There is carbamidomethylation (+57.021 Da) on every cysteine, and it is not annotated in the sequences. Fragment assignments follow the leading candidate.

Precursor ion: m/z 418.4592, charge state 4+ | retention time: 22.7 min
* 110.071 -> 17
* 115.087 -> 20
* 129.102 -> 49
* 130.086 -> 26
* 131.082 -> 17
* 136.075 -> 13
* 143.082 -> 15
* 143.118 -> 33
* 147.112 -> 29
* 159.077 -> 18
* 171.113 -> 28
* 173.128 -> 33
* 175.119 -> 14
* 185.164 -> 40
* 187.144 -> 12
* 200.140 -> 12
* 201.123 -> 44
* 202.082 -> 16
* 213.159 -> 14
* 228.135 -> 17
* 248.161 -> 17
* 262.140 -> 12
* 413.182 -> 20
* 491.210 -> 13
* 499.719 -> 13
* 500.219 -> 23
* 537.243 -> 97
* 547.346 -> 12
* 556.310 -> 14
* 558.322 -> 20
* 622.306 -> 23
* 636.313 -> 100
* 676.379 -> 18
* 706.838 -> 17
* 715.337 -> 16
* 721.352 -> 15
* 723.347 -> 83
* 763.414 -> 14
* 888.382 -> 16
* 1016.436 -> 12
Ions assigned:
  147.112 y1
  262.140 y2
  888.382 y7
  1016.436 y8
  715.337 y12++
  171.113 b2
  556.310 b6
  129.102 y1-H2O
  130.086 y1-NH3
  499.719 y8-H2O++
  500.219 y8-NH3++
  706.838 y12-NH3++
  143.118 a2
  110.071 Imm-H
Interpretation: VAASNIVQMKDDHDK
P(correct): 99%
Chemical formula: C69H115N21O25S | Theoretical neutral mass: 1669.8094 Da | Precursor mass error: -1.0 ppm | Explained intensity: 30% | Cleavages seen: 7 of 14 | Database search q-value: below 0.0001 | Neutral mass: 1669.808 Da

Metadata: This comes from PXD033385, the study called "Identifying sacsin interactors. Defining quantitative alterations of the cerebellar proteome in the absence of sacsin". Species listed for the study: Homo sapiens and Mus musculus. Conditions of this sample: strain: C57BL/6; material: cerebellum; genotype: wild type; extract: whole tissue lysate (8 M urea); method: Orbitrap Exploris 480. The peptides come from proteins digested with trypsin. Fragmented using HCD.